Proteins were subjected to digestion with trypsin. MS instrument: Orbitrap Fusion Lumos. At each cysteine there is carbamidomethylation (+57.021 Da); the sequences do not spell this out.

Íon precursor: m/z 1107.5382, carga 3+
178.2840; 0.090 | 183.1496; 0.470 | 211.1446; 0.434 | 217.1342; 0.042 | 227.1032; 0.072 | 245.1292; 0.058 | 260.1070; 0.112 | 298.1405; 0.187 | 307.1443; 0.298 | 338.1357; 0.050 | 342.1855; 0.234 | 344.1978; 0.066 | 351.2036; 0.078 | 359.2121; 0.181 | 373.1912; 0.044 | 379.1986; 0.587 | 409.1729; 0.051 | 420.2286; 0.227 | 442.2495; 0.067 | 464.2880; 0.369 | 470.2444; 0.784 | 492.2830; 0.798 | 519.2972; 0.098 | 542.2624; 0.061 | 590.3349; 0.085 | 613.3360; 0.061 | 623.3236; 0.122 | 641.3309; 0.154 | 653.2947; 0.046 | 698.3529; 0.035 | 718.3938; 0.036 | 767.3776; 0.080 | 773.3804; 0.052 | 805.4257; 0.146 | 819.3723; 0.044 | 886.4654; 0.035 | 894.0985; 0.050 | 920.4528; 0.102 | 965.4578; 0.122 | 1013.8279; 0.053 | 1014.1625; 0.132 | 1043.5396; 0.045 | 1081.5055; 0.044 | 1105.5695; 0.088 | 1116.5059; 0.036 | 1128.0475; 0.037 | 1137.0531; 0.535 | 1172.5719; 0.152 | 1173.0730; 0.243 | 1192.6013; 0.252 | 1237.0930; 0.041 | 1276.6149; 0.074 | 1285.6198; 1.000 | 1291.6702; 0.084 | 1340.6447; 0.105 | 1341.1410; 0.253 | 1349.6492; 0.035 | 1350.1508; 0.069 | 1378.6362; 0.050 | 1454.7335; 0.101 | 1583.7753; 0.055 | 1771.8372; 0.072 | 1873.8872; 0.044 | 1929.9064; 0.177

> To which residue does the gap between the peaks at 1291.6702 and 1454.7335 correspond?
With a residue mass of 163.0633, tyrosine (Y) matches the gap of 163.0633.

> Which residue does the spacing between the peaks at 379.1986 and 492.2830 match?
Subtraction gives 113.0844, which matches the residue mass of leucine or isoleucine (L/I) (113.0841).

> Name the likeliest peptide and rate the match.
1. (pyro)-QAVPLMQPEAPFVGTGMEYVSGKDSGAAVICK (99%)

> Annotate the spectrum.
307.1443 [y2], 420.2286 [y3], 519.2972 [y4], 590.3349 [y5], 718.3938 [y7], 805.4257 [y8], 920.4528 [y9], 1105.5695 [y11], 1192.6013 [y12], 1291.6702 [y13], 1454.7335 [y14], 1583.7753 [y15], 1771.8372 [y17], 1929.9064 [y19], 965.4578 [y19²⁺], 1137.0531 [y22²⁺], 1172.5719 [y23²⁺], 1237.0930 [y24²⁺], 1285.6198 [y25²⁺], 1349.6492 [y26²⁺], 1013.8279 [y29³⁺], 379.1986 [b4], 492.2830 [b5], 623.3236 [b6], 1128.0475 [y22-H2O²⁺], 1276.6149 [y25-H2O²⁺], 1340.6447 [y26-H2O²⁺], 1341.1410 [y26-NH3²⁺], 351.2036 [a4], 464.2880 [a5], 183.1496 [internal-PL-CO], 211.1446 [internal-PL], 217.1342 [internal-PF-CO], 227.1032 [internal-PE], 245.1292 [internal-PF], 260.1070 [internal-MQ], 298.1405 [internal-PEA], 342.1855 [internal-PLM], 344.1978 [internal-PFV], 373.1912 [internal-LMQ], 470.2444 [internal-PLMQ], 542.2624 [internal-PEAPF], 641.3309 [internal-PEAPFV], 1014.1625 [y29³⁺ 13C], 1173.0730 [y23²⁺ 13C], 1350.1508 [y26²⁺ 13C]